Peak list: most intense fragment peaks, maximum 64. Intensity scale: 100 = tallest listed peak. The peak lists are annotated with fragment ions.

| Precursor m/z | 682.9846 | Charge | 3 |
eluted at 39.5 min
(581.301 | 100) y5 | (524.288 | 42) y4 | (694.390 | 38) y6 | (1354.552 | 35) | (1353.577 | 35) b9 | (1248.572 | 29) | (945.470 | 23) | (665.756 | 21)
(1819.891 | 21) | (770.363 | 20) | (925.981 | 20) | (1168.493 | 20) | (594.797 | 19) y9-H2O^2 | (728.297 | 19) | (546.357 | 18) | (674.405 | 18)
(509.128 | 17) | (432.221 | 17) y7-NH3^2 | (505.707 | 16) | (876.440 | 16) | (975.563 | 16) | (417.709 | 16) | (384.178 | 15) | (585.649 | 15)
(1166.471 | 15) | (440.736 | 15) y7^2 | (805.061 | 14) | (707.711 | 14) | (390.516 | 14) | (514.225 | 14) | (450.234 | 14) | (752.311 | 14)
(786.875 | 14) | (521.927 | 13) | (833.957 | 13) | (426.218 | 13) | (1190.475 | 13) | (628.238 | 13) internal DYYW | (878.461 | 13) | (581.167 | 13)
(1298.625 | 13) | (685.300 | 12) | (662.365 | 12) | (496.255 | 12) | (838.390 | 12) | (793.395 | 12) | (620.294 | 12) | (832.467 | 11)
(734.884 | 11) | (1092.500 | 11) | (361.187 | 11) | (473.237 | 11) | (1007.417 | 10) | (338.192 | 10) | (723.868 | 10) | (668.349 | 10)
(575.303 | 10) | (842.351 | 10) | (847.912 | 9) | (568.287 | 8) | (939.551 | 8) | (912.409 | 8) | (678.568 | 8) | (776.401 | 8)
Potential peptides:
- YNRYEDYYWIGVSYR	90%
PTMs: none
Chemical formula: C97H127N23O27
Calculated monoisotopic mass: 2045.9272 Da
Error: +2.3 ppm
Intensity explained: 26%
Bond coverage: 4 of 14
Precursor neutral mass: 2045.932 Da
Residues whose order the peaks leave open: Y1-Y8, V12-R15

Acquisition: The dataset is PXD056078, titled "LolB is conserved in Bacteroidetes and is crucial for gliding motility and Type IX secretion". Taxon: Flavobacterium johnsoniae. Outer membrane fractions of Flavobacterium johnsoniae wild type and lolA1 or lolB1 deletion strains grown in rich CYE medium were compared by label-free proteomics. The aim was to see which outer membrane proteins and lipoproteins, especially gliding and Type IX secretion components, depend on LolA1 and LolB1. Peptides were produced with trypsin as the protease. Data were collected on timsTOF Pro.